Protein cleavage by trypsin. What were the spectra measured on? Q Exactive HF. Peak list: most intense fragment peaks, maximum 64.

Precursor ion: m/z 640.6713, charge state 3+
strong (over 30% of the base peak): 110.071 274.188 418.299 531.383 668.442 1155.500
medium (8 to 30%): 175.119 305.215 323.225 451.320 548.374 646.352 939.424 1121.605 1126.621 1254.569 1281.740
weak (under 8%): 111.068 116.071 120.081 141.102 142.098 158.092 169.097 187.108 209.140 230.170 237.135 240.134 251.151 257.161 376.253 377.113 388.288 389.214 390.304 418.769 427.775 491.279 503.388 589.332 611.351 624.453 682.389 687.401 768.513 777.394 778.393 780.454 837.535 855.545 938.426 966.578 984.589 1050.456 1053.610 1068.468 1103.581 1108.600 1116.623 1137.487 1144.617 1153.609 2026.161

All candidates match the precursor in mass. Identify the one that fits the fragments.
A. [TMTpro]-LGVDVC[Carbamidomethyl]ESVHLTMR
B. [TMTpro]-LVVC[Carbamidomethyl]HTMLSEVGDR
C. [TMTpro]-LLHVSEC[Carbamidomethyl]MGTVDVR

C
Per candidate, the matched b and y ions number 2 for A, 2 for B and 10 for C.

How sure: 99%
Assigned peaks:
110.071	immonium H
158.092	y1-NH3
169.097	int VS-H2O
175.119	y1
187.108	int VS
209.140	int HV-CO
237.135	int HV
251.151	int LH
257.161	y2-NH3
274.188	y2
305.215	whole tag
377.113	int SEC[Carbamidomethyl]
389.214	y3
390.304	a1
418.299	b1
418.769	b5-H2O^2
427.775	b5^2
503.388	a2
531.383	b2
589.332	y5
646.352	y6
668.442	b3
777.394	y7